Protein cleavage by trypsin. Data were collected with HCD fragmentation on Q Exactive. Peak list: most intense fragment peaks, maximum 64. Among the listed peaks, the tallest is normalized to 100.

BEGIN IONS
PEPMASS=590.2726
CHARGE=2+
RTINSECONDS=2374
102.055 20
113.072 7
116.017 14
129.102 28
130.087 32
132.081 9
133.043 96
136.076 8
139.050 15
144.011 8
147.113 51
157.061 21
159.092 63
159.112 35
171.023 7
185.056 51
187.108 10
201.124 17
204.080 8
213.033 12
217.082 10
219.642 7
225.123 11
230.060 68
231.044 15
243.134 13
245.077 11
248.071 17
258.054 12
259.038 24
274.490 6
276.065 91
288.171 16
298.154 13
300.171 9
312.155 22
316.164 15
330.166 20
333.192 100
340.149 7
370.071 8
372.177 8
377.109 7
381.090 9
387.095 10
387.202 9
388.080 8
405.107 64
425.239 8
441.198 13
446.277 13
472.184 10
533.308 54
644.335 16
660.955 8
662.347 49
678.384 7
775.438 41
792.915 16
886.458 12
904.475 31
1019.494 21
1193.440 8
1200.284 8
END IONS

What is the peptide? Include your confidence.
1) C(cam)DELESLWK [very strong]

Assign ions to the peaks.
147.113 y1; 333.192 y2; 446.277 y3; 533.308 y4; 662.347 y5; 775.438 y6; 904.475 y7; 1019.494 y8; 276.065 b2; 405.107 b3; 129.102 y1-H2O; 130.087 y1-NH3; 316.164 y2-NH3; 644.335 y5-H2O; 886.458 y7-H2O; 258.054 b2-H2O; 387.095 b3-H2O; 133.043 a1; 248.071 a2; 377.109 a3; 201.124 int. SL; 217.082 int. ES; 225.123 int. EL-H2O; 243.134 int. EL; 245.077 int. DE; 300.171 int. LW; 312.155 int. LES-H2O; 330.166 int. LES; 372.177 int. ELE; 387.202 int. SLW; 102.055 imm E; 159.092 imm W

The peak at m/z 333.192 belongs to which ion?
That peak, m/z 333.192, is y2: the last 2 residues (WK), charge 1+.

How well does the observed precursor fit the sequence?
Calculation gives m/z 590.2712, hence an error of +2.4 ppm.

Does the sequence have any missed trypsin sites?
No missed cleavages.